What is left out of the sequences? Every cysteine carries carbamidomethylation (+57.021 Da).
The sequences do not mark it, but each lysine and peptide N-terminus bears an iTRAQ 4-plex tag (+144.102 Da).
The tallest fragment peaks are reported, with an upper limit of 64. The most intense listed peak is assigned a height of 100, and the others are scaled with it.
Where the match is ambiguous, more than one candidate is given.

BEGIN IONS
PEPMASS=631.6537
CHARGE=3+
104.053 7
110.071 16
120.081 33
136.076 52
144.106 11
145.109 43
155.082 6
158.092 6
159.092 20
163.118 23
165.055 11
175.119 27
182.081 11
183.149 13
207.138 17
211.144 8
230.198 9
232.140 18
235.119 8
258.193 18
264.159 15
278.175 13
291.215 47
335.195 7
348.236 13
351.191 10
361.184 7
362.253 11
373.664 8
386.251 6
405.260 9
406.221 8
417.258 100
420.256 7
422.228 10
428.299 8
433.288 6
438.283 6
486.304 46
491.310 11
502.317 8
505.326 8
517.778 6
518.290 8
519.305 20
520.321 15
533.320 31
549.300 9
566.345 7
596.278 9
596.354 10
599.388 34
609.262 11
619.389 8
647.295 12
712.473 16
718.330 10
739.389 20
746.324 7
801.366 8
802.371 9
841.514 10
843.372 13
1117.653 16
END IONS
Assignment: FNLYGIPTPHFN[Deamidated]DGR - 0.90
Modifications: deamidation on N12 | Precursor mass error: +2.8 ppm | Source protein: EF-hand domain-containing family member B (Efhb, Q8CDU5) | Position in protein: 465-479 | Organism: Mus musculus
Matched peaks: y1 +R = 175.119, y2 +G = 232.140, y5 +FN[Deamidated]D = 609.262, y6 +H = 746.324, y6(2+) = 373.664, y7 +P = 843.372, b2 +FN = 406.221, b3 +L = 519.305, b5 +YG = 739.389, y1-NH3 = 158.092, a3 = 491.310, imm. H = 110.071, imm. F = 120.081, imm. Y = 136.076, tag ion = 145.109

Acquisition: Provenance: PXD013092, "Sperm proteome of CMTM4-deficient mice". The sample derives from Mus musculus. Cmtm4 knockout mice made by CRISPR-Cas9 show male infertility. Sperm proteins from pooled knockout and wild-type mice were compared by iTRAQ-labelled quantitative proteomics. Conditions of this sample: material: sperm; itraq mix: Cmtm4 knockout and wild type. Digestion enzyme: trypsin. Run on Q Exactive.